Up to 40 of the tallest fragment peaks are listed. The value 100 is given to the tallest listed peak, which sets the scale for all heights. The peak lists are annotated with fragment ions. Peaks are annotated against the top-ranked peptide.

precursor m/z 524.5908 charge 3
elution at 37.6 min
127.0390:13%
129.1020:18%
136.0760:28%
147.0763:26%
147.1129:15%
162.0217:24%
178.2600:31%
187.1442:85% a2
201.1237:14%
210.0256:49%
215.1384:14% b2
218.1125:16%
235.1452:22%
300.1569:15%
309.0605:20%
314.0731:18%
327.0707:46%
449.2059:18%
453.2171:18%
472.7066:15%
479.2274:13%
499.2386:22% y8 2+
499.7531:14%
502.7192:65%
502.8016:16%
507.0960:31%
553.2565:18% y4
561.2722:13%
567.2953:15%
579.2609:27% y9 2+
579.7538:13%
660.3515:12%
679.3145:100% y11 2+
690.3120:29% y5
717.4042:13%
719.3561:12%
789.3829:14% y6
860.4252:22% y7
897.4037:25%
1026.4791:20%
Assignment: TLSLC[Carbamidomethyl]HAVHFC[Carbamidomethyl]AR (secure, 99%)
PTMs: carbamidomethylation on C5 and carbamidomethylation on C11; Formula: C67H106N22O18S2; Error: +0.6 ppm; Share of listed intensity explained: 33%; Bond coverage: 7 of 12; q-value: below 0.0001; Source protein: Small ribosomal subunit protein mS29 (Dap3, Q9ER88); Organism: Mus musculus; Precursor neutral mass: 1570.751 Da

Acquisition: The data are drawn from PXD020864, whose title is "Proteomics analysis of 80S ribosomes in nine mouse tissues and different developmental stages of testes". Sample species: Mus musculus. Recorded for this sample: material: kidney; time: adult; extract: 80S ribosome (monosome) proteins. The proteins had been digested by trypsin. How were the spectra acquired? On Orbitrap Fusion Lumos, using HCD.